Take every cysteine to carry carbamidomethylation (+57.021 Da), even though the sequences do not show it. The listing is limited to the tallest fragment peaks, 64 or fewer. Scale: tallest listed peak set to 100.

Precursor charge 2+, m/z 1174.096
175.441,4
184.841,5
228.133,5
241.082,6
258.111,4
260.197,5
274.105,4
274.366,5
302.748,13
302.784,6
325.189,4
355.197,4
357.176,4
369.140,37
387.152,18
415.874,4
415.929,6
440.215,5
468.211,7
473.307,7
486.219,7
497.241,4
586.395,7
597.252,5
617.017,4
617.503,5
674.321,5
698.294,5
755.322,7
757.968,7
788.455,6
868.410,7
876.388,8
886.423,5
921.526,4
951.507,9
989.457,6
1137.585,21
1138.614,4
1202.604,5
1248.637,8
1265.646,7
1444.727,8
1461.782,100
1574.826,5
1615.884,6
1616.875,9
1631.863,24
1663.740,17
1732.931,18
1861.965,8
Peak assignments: int QV = 228.133 | b2-H2O = 241.082 | int EQ = 258.111 | y2 = 260.197 | int PVQ = 325.189 | int EQV = 357.176 | b3-H2O = 369.140 | b3 = 387.152 | b4-H2O = 468.211 | y4 = 473.307 | b4 = 486.219 | y5 = 586.395 | b5-H2O = 597.252 | b6-H2O = 698.294 | b7-H2O = 755.322 | y7 = 788.455 | b8-H2O = 868.410 | b8 = 886.423 | y8 = 951.507 | y9 = 1137.585 | y10-NH3 = 1248.637 | y10 = 1265.646 | y12-NH3 = 1444.727 | y12 = 1461.782 | y14 = 1631.863 | y15 = 1732.931 | y16 = 1861.965
Possible peptides:
* EEQVETGLPVQWYSDINVIK | 99%
Backbone bonds with an ion: 12 of 19
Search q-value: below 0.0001

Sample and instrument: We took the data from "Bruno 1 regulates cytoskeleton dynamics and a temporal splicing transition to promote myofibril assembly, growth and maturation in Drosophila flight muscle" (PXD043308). Origin (species): Drosophila melanogaster. Sample conditions: material: flight muscle. The proteins were cleaved with trypsin. The instrument was Q Exactive HF, and the fragmentation method was HCD.